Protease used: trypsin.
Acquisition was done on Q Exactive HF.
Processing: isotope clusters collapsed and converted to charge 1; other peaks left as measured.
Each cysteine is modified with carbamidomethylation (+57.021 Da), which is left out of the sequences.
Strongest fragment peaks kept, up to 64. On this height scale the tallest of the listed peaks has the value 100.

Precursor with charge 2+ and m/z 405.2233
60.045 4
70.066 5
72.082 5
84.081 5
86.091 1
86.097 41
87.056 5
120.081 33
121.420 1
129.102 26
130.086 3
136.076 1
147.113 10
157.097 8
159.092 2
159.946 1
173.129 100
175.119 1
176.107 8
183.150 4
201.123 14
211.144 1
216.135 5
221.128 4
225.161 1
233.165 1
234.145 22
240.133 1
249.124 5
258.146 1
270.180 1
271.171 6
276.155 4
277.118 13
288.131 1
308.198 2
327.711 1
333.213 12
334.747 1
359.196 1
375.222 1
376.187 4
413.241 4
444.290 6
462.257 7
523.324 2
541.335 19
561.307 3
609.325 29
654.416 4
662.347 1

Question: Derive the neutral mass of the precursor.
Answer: 808.432 Da, calculated as (m/z − 1.00728) × 2.

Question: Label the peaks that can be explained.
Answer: y1 +K (147.113), y2 +S (234.145), y3 +V (333.213), y4 +E (462.257), y5 +F (609.325), b2 +SL (201.123), y1-H2O (129.102), y1-NH3 (130.086), y2-H2O (216.135), a1 (60.045), a2 (173.129), int. FE-CO (249.124), int. FE (277.118), int. FEV (376.187), immonium V (72.082), immonium K-NH3 (84.081), immonium L/I (86.097), immonium F (120.081)

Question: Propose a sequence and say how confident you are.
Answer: SLFEVSK
Estimated probability: 99%

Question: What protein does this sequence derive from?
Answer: ATP synthase subunit 4 (BJF96_g2123, A0A2J8DAR9), residues 155 to 161.

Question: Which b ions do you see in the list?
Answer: b2.

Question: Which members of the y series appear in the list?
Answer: y1, y2, y3, y4 and y5.

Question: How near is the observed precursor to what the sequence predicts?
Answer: The error is -1.3 ppm relative to the theoretical m/z of 405.2238.